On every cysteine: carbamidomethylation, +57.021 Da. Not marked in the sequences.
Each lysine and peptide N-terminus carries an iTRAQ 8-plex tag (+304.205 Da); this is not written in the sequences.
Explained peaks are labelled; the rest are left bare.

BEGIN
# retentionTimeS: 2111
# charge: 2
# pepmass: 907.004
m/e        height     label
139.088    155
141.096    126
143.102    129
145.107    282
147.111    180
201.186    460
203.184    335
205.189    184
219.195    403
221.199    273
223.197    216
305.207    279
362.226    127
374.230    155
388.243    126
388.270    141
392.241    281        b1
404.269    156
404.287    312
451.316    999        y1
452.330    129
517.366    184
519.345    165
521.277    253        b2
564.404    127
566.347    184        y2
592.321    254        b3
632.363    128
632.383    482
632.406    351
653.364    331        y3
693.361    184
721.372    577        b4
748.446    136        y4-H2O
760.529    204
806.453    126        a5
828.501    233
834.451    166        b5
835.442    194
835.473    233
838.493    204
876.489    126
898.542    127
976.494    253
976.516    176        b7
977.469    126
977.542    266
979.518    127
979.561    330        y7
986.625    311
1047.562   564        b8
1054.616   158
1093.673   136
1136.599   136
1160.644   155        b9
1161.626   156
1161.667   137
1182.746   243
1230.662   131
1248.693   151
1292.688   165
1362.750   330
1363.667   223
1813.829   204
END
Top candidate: SEAELAAALSDK (confident, 99%)
Share of listed intensity explained: 30%; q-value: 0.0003; Protein: Lamin B2 (LMNB2, A0ABI7YKX7); Location: 171-182; Species: Felis catus

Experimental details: The material is from Felis catus. Peptides were produced with trypsin as the protease. Mass spectrometer used: TripleTOF 5600.